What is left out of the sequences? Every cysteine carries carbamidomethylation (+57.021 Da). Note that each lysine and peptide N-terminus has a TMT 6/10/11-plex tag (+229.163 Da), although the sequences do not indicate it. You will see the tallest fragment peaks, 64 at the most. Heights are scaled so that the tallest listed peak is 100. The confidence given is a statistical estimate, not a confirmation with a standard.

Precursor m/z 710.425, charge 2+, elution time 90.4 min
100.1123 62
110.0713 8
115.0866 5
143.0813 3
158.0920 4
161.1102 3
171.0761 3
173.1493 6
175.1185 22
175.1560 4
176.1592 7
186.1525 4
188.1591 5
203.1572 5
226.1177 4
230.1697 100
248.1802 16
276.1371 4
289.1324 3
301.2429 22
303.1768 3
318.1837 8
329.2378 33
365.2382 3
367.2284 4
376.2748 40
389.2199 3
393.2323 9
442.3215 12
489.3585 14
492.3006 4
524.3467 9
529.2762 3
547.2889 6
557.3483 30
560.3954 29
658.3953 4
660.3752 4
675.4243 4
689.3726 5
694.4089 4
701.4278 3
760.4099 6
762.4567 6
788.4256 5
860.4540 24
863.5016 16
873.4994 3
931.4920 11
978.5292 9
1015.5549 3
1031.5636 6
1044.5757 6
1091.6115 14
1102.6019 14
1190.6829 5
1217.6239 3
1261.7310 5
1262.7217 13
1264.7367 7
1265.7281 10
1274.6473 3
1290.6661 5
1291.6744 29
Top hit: VLDTSDALK (confidence 99%)
Mods: only the fixed ones; Elemental formula: C57[13C]8H112N12[15N]2O20; Source protein: Dual E2 ubiquitin-conjugating enzyme/E3 ubiquitin-protein ligase BIRC6 (Birc6, O88738); Species: Mus musculus
Labelled peaks:
100.1123 62 none
110.0713 8 none
115.0866 5 none
143.0813 3 none
158.0920 4 none
161.1102 3 none
171.0761 3 none
173.1493 6 none
175.1185 22 none
175.1560 4 none
176.1592 7 none
186.1525 4 none
188.1591 5 none
203.1572 5 none
226.1177 4 none
230.1697 100 whole tag
248.1802 16 none
276.1371 4 none
289.1324 3 none
301.2429 22 a(1)
303.1768 3 none
318.1837 8 none
329.2378 33 b(1)
365.2382 3 none
367.2284 4 none
376.2748 40 y(1)
389.2199 3 none
393.2323 9 none
442.3215 12 b(2)
489.3585 14 y(2)
492.3006 4 none
524.3467 9 none
529.2762 3 none
547.2889 6 none
557.3483 30 b(3)
560.3954 29 y(3)
658.3953 4 b(4)
660.3752 4 none
675.4243 4 y(4)
689.3726 5 none
694.4089 4 none
701.4278 3 none
760.4099 6 none
762.4567 6 y(5)
788.4256 5 none
860.4540 24 b(6)
863.5016 16 y(6)
873.4994 3 none
931.4920 11 b(7)
978.5292 9 y(7)
1015.5549 3 none
1031.5636 6 none
1044.5757 6 b(8)
1091.6115 14 y(8)
1102.6019 14 none
1190.6829 5 none
1217.6239 3 none
1261.7310 5 none
1262.7217 13 none
1264.7367 7 none
1265.7281 10 none
1274.6473 3 none
1290.6661 5 none
1291.6744 29 none

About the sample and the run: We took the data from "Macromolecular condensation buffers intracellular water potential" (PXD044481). The sample originates from Mus musculus. Protease used: trypsin. Setup: Q Exactive, HCD.